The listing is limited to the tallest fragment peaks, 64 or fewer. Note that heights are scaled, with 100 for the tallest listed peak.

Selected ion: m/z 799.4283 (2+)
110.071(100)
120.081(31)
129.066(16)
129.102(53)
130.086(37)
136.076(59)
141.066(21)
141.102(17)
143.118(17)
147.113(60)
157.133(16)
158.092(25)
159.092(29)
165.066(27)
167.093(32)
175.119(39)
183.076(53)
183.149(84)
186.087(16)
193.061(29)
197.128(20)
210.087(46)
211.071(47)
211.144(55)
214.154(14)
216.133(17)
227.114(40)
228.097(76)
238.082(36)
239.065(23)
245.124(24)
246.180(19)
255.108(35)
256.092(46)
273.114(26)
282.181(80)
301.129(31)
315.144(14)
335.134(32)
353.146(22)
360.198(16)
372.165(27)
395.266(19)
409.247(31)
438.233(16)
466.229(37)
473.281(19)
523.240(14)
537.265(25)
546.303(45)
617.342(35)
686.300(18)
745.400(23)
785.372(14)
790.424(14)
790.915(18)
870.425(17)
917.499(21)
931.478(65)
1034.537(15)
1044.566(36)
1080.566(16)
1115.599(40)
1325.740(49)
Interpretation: (cam)-QSPLALWQAHYVK (likely)
Measured neutral mass: 1596.842 Da
What each peak is:
110.071(100) imm. H
120.081(31) none
129.066(16) none
129.102(53) y1-H2O
130.086(37) y1-NH3
136.076(59) imm. Y
141.066(21) none
141.102(17) none
143.118(17) none
147.113(60) y1
157.133(16) none
158.092(25) a1
159.092(29) imm. W
165.066(27) none
167.093(32) none
175.119(39) none
183.076(53) none
183.149(84) int. PL-CO
186.087(16) b1
193.061(29) none
197.128(20) none
210.087(46) none
211.071(47) none
211.144(55) int. PL
214.154(14) none
216.133(17) none
227.114(40) none
228.097(76) none
238.082(36) none
239.065(23) none
245.124(24) a2
246.180(19) y2
255.108(35) b2-H2O
256.092(46) b2-NH3
273.114(26) none
282.181(80) int. PLA
301.129(31) int. HY
315.144(14) int. WQ
335.134(32) none
353.146(22) b3-NH3
360.198(16) none
372.165(27) int. AHY
395.266(19) int. PLAL
409.247(31) y3
438.233(16) none
466.229(37) b4-NH3
473.281(19) none
523.240(14) int. WQAH
537.265(25) b5-NH3
546.303(45) y4
617.342(35) y5
686.300(18) none
745.400(23) y6
785.372(14) none
790.424(14) precursor-H2O^2
790.915(18) precursor-NH3^2
870.425(17) none
917.499(21) none
931.478(65) y7
1034.537(15) b9-H2O
1044.566(36) y8
1080.566(16) none
1115.599(40) y9
1325.740(49) y11

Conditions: The specimen is from Escherichia coli. The digesting enzyme was trypsin. Instrument: Q Exactive (fragmentation by HCD).